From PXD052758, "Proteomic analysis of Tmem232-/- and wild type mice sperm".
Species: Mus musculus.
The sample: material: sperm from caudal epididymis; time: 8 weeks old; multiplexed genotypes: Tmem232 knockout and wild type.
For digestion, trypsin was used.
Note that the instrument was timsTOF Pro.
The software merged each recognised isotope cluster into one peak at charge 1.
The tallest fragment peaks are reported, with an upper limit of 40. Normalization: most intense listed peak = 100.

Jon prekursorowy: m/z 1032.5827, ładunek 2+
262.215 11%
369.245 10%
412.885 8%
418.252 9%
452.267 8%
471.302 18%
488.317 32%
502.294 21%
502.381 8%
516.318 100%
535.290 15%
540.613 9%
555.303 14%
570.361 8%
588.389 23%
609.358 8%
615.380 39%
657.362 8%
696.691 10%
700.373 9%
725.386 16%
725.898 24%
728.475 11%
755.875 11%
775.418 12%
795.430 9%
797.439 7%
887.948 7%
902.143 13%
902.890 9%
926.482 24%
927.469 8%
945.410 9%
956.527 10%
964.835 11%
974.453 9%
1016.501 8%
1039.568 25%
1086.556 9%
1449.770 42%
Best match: VVLGFVPLAEIMGYSTVLR (confidence 0.90)
Mods: none; Chemical formula: C97H158N22O25S; Calculated mass: 2063.1489 Da; Error: +0.9 ppm; Explained intensity: 49%; Bond coverage: 7 of 18; From protein: Ribosome-releasing factor 2, mitochondrial (Gfm2, Q8R2Q4); Taxon: Mus musculus; Precursor neutral mass: 2063.151 Da
Peak identities:
262.215 11% ?
369.245 10% b4
412.885 8% ?
418.252 9% ?
452.267 8% ?
471.302 18% y4-NH3
488.317 32% y4
502.294 21% ?
502.381 8% ?
516.318 100% b5
535.290 15% ?
540.613 9% ?
555.303 14% ?
570.361 8% ?
588.389 23% ?
609.358 8% ?
615.380 39% b6
657.362 8% ?
696.691 10% ?
700.373 9% ?
725.386 16% y13(2+)
725.898 24% ?
728.475 11% ?
755.875 11% ?
775.418 12% ?
795.430 9% y7
797.439 7% ?
887.948 7% ?
902.143 13% ?
902.890 9% ?
926.482 24% y8
927.469 8% ?
945.410 9% ?
956.527 10% ?
964.835 11% ?
974.453 9% ?
1016.501 8% ?
1039.568 25% y9
1086.556 9% ?
1449.770 42% y13